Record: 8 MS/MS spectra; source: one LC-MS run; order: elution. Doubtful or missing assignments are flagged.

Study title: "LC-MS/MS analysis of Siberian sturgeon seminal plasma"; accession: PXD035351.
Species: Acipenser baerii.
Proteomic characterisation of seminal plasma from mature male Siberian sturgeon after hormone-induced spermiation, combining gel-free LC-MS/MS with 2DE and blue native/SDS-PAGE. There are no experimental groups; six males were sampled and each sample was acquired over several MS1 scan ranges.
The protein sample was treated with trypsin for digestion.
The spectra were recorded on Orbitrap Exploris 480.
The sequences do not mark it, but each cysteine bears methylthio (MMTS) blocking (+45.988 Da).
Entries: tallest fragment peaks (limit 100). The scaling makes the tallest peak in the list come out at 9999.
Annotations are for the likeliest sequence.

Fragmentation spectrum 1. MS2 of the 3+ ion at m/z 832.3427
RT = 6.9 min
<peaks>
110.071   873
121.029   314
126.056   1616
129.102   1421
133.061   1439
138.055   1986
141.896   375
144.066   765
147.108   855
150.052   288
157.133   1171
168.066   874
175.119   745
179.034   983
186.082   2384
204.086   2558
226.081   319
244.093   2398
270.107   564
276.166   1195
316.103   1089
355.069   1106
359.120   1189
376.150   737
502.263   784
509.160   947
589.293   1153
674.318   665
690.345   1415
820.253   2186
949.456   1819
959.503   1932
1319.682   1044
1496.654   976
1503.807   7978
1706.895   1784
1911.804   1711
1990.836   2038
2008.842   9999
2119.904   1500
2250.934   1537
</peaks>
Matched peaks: none
Candidates, best first: unknown

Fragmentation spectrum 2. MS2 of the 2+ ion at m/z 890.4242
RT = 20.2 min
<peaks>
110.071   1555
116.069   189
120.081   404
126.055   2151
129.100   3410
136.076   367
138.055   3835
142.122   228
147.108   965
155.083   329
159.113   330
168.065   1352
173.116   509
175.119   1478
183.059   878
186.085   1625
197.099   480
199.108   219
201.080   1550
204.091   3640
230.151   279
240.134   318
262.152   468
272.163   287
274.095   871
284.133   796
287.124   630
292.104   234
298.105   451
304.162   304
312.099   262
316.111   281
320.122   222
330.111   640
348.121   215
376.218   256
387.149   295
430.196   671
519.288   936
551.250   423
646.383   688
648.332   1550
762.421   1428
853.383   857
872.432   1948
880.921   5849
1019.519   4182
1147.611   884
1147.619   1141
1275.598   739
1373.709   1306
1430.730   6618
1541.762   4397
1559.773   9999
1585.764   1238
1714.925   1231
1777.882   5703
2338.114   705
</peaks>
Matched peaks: none
Candidates, best first: unknown

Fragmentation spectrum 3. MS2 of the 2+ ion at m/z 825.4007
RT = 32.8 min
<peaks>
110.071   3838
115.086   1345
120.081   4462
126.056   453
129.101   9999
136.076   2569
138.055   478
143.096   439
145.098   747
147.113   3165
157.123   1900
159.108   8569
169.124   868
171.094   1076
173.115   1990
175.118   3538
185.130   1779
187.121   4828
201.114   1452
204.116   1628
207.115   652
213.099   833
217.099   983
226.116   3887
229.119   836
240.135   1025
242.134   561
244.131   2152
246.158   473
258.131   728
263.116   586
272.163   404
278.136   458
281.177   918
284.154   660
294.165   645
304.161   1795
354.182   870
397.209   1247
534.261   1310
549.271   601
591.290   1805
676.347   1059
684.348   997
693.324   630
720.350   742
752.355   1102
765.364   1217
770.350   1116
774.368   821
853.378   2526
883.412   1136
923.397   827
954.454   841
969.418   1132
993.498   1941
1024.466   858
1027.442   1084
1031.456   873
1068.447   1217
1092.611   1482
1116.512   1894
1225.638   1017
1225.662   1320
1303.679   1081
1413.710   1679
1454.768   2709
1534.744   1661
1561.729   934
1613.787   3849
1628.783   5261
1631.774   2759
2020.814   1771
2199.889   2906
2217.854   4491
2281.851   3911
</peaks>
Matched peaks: none
Candidates, best first: none found

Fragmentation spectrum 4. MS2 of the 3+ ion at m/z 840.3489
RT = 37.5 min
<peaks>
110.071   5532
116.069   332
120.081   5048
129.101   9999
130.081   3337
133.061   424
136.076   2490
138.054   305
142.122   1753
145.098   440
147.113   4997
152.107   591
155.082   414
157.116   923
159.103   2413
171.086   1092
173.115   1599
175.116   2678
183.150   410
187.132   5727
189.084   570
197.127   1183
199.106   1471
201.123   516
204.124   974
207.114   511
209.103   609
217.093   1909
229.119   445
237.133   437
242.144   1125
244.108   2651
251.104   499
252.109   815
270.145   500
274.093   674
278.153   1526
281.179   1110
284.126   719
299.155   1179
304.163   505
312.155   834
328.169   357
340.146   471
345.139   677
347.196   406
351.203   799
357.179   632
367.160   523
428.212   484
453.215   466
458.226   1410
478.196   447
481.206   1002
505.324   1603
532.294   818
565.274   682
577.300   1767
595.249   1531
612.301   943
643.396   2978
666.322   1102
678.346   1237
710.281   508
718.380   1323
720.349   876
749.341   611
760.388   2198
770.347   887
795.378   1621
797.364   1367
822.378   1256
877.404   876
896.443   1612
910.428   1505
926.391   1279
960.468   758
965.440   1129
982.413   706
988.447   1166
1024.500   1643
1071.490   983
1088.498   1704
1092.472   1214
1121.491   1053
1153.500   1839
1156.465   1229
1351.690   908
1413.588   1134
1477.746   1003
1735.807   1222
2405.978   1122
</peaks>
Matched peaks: none
Candidates, best first: no reliable match

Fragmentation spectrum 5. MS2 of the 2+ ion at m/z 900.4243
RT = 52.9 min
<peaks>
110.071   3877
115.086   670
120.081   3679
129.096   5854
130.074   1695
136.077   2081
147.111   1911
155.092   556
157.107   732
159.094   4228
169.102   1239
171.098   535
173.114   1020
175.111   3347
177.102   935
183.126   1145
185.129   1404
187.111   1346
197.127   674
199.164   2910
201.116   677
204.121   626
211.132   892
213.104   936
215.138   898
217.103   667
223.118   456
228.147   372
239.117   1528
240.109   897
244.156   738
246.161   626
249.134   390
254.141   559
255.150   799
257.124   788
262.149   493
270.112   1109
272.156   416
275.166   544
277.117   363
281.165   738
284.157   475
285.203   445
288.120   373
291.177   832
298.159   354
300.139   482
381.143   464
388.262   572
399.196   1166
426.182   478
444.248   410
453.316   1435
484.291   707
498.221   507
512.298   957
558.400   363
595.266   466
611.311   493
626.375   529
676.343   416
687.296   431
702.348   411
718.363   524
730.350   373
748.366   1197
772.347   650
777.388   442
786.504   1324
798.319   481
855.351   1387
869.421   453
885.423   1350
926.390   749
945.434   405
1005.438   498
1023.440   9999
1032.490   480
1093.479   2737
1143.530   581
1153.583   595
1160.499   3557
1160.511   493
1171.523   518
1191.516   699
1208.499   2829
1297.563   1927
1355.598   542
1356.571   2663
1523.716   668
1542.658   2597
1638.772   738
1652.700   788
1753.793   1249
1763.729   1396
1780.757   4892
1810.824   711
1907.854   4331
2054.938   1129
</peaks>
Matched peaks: none
Candidates, best first: not identified

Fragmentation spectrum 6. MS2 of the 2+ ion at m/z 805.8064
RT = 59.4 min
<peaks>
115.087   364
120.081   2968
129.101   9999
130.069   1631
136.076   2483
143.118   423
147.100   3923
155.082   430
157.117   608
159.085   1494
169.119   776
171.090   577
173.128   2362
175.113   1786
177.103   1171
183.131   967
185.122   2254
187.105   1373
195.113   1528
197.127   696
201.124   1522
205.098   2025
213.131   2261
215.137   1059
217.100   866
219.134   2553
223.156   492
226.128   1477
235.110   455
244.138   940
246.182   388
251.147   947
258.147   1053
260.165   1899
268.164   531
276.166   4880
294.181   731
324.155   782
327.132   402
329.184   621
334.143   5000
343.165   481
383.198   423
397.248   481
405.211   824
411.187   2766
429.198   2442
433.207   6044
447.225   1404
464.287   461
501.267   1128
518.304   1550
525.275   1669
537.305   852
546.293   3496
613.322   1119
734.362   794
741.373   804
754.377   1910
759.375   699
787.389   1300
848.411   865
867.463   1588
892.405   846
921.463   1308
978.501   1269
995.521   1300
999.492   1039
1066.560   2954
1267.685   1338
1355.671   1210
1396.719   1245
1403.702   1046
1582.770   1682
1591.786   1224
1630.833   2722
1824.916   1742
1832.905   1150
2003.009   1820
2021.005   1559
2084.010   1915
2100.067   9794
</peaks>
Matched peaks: none
Candidates, best first: unidentified

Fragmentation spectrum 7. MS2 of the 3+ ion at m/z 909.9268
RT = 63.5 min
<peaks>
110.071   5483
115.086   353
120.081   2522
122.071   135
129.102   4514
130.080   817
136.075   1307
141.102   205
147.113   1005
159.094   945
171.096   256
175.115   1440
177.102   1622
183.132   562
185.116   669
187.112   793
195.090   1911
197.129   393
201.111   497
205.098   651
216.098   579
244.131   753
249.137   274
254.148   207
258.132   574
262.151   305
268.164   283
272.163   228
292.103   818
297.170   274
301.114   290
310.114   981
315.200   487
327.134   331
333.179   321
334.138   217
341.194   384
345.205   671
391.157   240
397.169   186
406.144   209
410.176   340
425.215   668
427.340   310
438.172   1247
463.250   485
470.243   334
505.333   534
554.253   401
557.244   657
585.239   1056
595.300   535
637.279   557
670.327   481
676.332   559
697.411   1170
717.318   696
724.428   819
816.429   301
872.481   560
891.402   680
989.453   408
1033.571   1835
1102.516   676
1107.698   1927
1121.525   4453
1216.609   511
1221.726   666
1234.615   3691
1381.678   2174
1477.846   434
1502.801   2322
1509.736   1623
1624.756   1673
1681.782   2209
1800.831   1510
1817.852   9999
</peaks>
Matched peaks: none
Candidates, best first: no peptide assigned

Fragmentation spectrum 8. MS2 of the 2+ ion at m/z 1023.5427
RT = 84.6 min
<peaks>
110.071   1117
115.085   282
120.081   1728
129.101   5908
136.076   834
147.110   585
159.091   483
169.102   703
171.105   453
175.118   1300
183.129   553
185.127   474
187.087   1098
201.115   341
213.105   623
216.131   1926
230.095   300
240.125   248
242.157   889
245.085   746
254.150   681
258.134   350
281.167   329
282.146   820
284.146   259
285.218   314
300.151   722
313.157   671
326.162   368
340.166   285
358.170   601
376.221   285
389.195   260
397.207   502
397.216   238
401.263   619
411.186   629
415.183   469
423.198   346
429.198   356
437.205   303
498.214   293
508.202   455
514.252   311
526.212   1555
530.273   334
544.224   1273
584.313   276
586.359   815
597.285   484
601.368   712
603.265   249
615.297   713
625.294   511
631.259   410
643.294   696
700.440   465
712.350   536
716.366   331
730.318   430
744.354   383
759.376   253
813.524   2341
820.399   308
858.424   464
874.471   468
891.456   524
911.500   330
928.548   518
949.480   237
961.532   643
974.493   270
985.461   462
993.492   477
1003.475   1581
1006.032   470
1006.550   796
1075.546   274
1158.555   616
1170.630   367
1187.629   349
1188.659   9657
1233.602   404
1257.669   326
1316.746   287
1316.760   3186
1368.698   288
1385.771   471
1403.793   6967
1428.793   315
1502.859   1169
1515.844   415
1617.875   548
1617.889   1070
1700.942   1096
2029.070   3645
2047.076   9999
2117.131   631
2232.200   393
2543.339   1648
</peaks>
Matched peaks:
136.076	immonium Y
175.118	y1
282.146	b3-18
300.151	b3
411.186	b4-18
429.198	b4
514.252	y4-17
526.212	b5-18
544.224	b5
615.297	a6
625.294	b6-18
643.294	b6
949.480	y8
1385.771	y12-18
1403.793	y12
1502.859	y13
1617.875	y14
Candidates, best first:
* ADLEDVRAKVAPYSQEVR: 0.35